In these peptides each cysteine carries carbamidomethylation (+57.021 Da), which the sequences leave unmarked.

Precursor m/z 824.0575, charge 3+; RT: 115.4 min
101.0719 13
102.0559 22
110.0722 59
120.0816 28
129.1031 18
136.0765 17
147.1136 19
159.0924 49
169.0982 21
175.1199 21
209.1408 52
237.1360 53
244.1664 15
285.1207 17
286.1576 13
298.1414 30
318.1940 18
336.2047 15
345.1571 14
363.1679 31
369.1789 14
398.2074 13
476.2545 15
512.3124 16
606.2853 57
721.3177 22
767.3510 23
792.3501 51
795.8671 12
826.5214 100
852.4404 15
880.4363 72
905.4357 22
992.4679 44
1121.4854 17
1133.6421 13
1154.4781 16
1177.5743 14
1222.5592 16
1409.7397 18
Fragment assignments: y1 +R (175.12), y4 +HMY (606.29), y5 +D (721.32), y6 +A (792.35), y7 +I (905.44), y8 +S (992.47), y10 +TE (1222.56), y14(2+) (795.87), b3 +TGW (345.16), b7 (767.35), b8 +I (880.44), b11 +PAE (1177.57), a8 (852.44), internal-PA (169.10), internal-PAE (298.14), internal-PAEA (369.18), imm(E) (102.06), imm(H) (110.07), imm(Y) (136.08), imm(W) (159.09)
Hits: {"TGWLDHGIPAEATESIADHMYR": "99%"}
PTMs: none
Chemical formula: C108H160N30O35S
Monoisotopic mass: 2469.1383 Da
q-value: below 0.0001
Protein's organism: Candida albicans

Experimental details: The sample was taken from Candida albicans. Experimental condition: material: isolated mitochondria; extract: FASP trypsin digest. enzyme=trypsin. Instrument: LTQ Orbitrap Elite; fragmentation: HCD.